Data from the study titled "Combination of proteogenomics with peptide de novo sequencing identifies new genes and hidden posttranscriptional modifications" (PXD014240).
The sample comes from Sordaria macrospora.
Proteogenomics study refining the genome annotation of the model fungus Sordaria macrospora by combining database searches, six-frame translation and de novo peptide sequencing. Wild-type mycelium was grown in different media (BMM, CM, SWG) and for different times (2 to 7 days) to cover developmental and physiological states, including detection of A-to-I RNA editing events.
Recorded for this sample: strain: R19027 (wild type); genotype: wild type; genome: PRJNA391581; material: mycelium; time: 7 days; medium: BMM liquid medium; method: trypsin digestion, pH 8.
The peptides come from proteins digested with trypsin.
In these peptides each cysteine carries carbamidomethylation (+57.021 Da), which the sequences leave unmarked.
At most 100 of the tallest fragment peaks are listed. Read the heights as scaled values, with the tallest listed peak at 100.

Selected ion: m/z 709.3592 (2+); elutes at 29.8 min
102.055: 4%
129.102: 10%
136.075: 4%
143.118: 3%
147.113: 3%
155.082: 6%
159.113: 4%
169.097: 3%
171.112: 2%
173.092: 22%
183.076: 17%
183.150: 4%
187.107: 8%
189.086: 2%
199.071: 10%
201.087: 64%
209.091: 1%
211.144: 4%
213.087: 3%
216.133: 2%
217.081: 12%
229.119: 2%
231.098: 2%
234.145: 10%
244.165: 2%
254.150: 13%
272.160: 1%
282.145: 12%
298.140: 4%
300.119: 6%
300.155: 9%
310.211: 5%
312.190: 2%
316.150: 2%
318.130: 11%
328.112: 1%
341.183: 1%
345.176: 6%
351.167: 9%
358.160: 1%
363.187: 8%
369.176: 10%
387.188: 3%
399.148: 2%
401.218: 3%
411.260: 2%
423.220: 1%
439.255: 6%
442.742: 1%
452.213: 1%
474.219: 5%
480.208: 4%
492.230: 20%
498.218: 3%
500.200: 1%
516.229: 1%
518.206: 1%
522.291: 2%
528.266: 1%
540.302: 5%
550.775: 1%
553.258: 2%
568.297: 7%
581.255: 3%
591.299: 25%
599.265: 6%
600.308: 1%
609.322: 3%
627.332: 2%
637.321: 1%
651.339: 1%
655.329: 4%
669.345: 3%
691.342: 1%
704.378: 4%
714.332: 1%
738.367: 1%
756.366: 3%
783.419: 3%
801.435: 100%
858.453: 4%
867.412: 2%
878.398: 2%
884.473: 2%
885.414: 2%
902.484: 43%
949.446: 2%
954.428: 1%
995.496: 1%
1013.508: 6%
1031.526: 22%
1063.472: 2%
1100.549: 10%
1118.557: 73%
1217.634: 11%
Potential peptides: {"EAVSETPIVEESK": 0.99}
Mods: none
Formula: C60H100N14O25
Calculated monoisotopic mass: 1416.6984 Da
Mass error: +3.8 ppm
Bond coverage: 11 of 12
Source protein: Uncharacterized protein (SMACR_03978, A0A8S9A0S3)
Location: 561-573
Neutral mass: 1416.704 Da
Specificity: one end was not made by the enzyme
Matched peaks:
102.055 → a1
129.102 → y1-H2O
143.118 → int AV-CO
147.113 → y1
159.113 → int VS-CO
169.097 → int VS-H2O
171.112 → int AV
173.092 → a2
183.076 → b2-H2O
183.150 → int PI-CO
187.107 → int VS
189.086 → int SE-CO
199.071 → int SE-H2O
201.087 → b2
211.144 → int PI
213.087 → int ET-H2O
216.133 → y2-H2O
217.081 → int SE
229.119 → int VE
231.098 → int ET
234.145 → y2
272.160 → a3
282.145 → b3-H2O
298.140 → int VSE-H2O
300.119 → int SET-H2O
300.155 → b3
310.211 → int PIV
312.190 → int TPI
316.150 → int VSE
318.130 → int SET
345.176 → y3-H2O
358.160 → int VEE
363.187 → y3
369.176 → b4-H2O
387.188 → b4
401.218 → y7^2+
411.260 → int TPIV
439.255 → int PIVE
442.742 → y8-H2O^2+
474.219 → y4-H2O
492.230 → y4
498.218 → b5-H2O
516.229 → b5
550.775 → y10-H2O^2+
568.297 → int PIVEE
591.299 → y5
599.265 → b6-H2O
600.308 → y11-H2O^2+
609.322 → y11^2+
655.329 → int PIVEES
704.378 → y6
714.332 → b7
783.419 → y7-H2O
801.435 → y7
884.473 → y8-H2O
902.484 → y8
1013.508 → y9-H2O
1031.526 → y9
1100.549 → y10-H2O
1118.557 → y10
1217.634 → y11